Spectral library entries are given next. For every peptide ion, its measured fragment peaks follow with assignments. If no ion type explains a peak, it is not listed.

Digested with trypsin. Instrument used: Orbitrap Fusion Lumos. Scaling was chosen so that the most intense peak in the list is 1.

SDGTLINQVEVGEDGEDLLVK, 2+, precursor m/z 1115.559
```
129.102 (Intensität 0.098) (y1-18)
130.085 (Intensität 0.087) (y1-17)
147.112 (Intensität 0.166) (y1)
199.180 (Intensität 0.095) (internal LI-28)
201.124 (Intensität 0.092) (internal VE-28)
203.066 (Intensität 0.103) (b2)
227.175 (Intensität 0.082) (internal LI)
229.118 (Intensität 0.101) (internal VE)
243.109 (Intensität 0.279) (internal NQ)
246.180 (Intensität 0.223) (y2)
254.149 (Intensität 0.219) (internal GTL-18)
260.089 (Intensität 0.134) (b3)
272.161 (Intensität 0.141) (internal GTL)
302.100 (Intensität 0.138) (internal GED)
342.176 (Intensität 0.137) (internal NQV)
343.126 (Intensität 0.778) (b4-18)
356.191 (Intensität 0.170) (internal INQ)
359.266 (Intensität 0.174) (y3)
361.135 (Intensität 0.399) (b4)
387.185 (Intensität 0.099) (internal DGTL)
417.123 (Intensität 0.134) (internal DGED)
446.225 (Intensität 0.376) (a5)
456.208 (Intensität 0.991) (b5-18)
472.350 (Intensität 0.234) (y4)
474.218 (Intensität 0.465) (b5)
569.295 (Intensität 0.160) (b6-18)
587.378 (Intensität 0.178) (y5)
773.435 (Intensität 0.648) (y7)
812.372 (Intensität 0.124) (b8-17)
1040.473 (Intensität 0.113) (b10-17)
1074.526 (Intensität 1.000) (y10)
1173.592 (Intensität 0.395) (y11)
1285.621 (Intensität 0.173) (y12-17)
1302.629 (Intensität 0.153) (y12)
```
Probability: 99%

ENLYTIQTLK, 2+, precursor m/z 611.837
```
102.055 (Intensität 0.078) (a1)
129.102 (Intensität 0.064) (y1-18)
130.086 (Intensität 0.054) (y1-17)
136.076 (Intensität 0.364) (imm Y)
147.113 (Intensität 0.131) (y1)
187.144 (Intensität 0.056) (internal TI-28)
212.103 (Intensität 0.052) (internal QT-18)
215.139 (Intensität 0.045) (internal TI)
216.098 (Intensität 0.114) (a2)
226.082 (Intensität 0.448) (b2-18)
227.064 (Intensität 0.052) (b2-17)
230.113 (Intensität 0.052) (internal QT)
237.123 (Intensität 0.030) (internal YT-28)
242.150 (Intensität 0.051) (internal IQ)
244.092 (Intensität 0.595) (b2)
247.108 (Intensität 0.028) (internal YT-18)
260.197 (Intensität 0.090) (y2)
265.118 (Intensität 0.065) (internal YT)
325.187 (Intensität 0.059) (internal TIQ-18)
339.165 (Intensität 0.220) (b3-18)
343.196 (Intensität 0.135) (internal TIQ)
357.176 (Intensität 0.128) (b3)
360.192 (Intensität 0.080) (internal LYT-18)
361.244 (Intensität 0.296) (y3)
378.202 (Intensität 0.046) (internal LYT)
444.245 (Intensität 0.083) (internal TIQT)
471.293 (Intensität 0.095) (y4-18)
472.277 (Intensität 0.168) (y4-17)
489.303 (Intensität 0.257) (y4)
602.387 (Intensität 0.336) (y5)
603.280 (Intensität 0.033) (b5-18)
686.414 (Intensität 0.037) (y6-17)
703.434 (Intensität 1.000) (y6)
848.483 (Intensität 0.114) (y7-18)
866.497 (Intensität 0.862) (y7)
961.569 (Intensität 0.028) (y8-18)
979.580 (Intensität 0.257) (y8)
```
Probability: 99%